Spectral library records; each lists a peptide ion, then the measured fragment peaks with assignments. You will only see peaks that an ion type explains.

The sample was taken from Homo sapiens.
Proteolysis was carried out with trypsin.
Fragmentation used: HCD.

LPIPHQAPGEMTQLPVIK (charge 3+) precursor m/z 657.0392
	101.072 <11> [imm. Q]
	104.053 <30> [imm. M]
	110.072 <10> [imm. H]
	129.102 <15> [y1-H2O]
	130.087 <16> [y1-NH3]
	147.113 <30> [y1]
	155.082 <12> [internal PG]
	169.134 <10> [internal PV-CO]
	183.150 <47> [a2]
	197.129 <14> [internal PV]
	211.144 <52> [b2]
	230.114 <13> [internal TQ]
	235.119 <22> [internal PH]
	260.197 <22> [y2]
	284.124 <23> [internal PGE]
	310.213 <12> [internal LPV]
	324.228 <11> [b3]
	363.177 <13> [internal PHQ]
	379.222 <17> [b7 2+]
	399.758 <14> [y7 2+]
	415.164 <10> [internal PGEM]
	434.215 <29> [internal PHQA]
	447.256 <11> [b9-H2O 2+]
	456.318 <100> [y4]
	520.780 <53> [b10 2+]
	569.403 <58> [y5]
	586.300 <15> [b11 2+]
	597.832 <14> [y11-H2O 2+]
	606.837 <59> [y11 2+]
	619.342 <10> [y17 3+]
	619.676 <13> [y17 3+ M+1]
	627.819 <14> [b12-H2O 2+]
	644.352 <32> [internal PIPHQA]
	680.434 <17> [y6-NH3]
	686.399 <14> [b6]
	697.462 <52> [y6]
	700.853 <13> [b13 2+]
	701.354 <15> [b13 2+ M+1]
	757.436 <75> [b7]
	774.915 <12> [y14 2+]
	798.509 <94> [y7]
	814.435 <18> [y15-H2O 2+]
	823.441 <49> [y15 2+]
	879.982 <13> [y16 2+]
	928.514 <15> [y17 2+]
	929.011 <21> [y17 2+ M+1]
	929.554 <43> [y8]
	1040.553 <61> [b10]
	1115.614 <26> [y10]
	1171.594 <16> [b11]
	1212.665 <33> [y11]
ID confidence: 99%

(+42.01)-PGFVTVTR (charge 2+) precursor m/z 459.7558
	112.075 <94> [a1]
	120.081 <5> [imm. F]
	140.070 <2> [b1]
	158.090 <2> [y1-NH3]
	169.097 <9> [a2]
	175.118 <8> [y1]
	177.102 <2> [internal GF-CO]
	179.081 <19> [b2-H2O]
	197.092 <38> [b2]
	201.123 <2> [internal VT]
	205.096 <2> [internal GF]
	219.150 <2> [internal FV-CO]
	247.143 <1> [internal FV]
	259.140 <4> [y2-NH3]
	276.167 <3> [y2]
	316.163 <3> [a3]
	326.150 <6> [b3-H2O]
	344.160 <19> [b3]
	375.234 <7> [y3]
	443.227 <3> [b4]
	450.750 <2> [precursor-H2O 2+]
	476.282 <47> [y4]
	575.350 <40> [y5]
	722.417 <46> [y6]
	779.439 <100> [y7]
ID confidence: 99%

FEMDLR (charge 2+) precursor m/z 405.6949
	120.081 <100> [imm. F]
	158.093 <3> [y1-NH3]
	175.119 <11> [y1]
	247.075 <2> [internal MD]
	249.124 <46> [a2]
	271.177 <5> [y2-NH3]
	277.118 <14> [b2]
	288.203 <94> [y2]
	386.202 <2> [y3-NH3]
	403.230 <10> [y3]
	517.246 <2> [y4-NH3]
	534.271 <49> [y4]
	645.303 <9> [y5-H2O]
	663.314 <39> [y5]
ID confidence: 99%

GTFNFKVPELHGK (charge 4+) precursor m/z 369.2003
	110.071 <33> [imm. H]
	120.080 <100> [imm. F]
	129.102 <41> [y1-H2O]
	131.081 <21> [a2]
	159.076 <10> [b2]
	171.098 <2> [y3 2+]
	195.087 <2> [internal HG]
	199.107 <2> [internal PE-CO]
	204.134 <10> [y2]
	227.101 <5> [internal PE]
	227.641 <5> [y4 2+]
	234.123 <13> [internal FN-CO]
	251.150 <8> [internal LH]
	262.117 <9> [internal FN]
	276.170 <9> [internal FK]
	340.689 <25> [y6 2+]
	341.191 <27> [y3]
	364.698 <4> [precursor-H2O 4+]
	364.950 <2> [precursor-H2O 4+ M+1]
	375.237 <6> [internal FKV]
	390.220 <4> [y7 2+]
	402.175 <5> [b4-H2O]
	409.187 <2> [internal FNF]
	439.242 <2> [y11 3+]
	454.277 <10> [y4]
	477.244 <5> [internal PELH]
	489.279 <6> [internal NFKV]
	527.803 <5> [y9 2+]
	576.315 <5> [y10-NH3 2+]
	583.317 <8> [y5]
	584.824 <8> [y10 2+]
	662.351 <2> [y6-H2O]
	680.369 <37> [y6]
	779.435 <13> [y7]
	907.533 <3> [y8]
ID confidence: 99%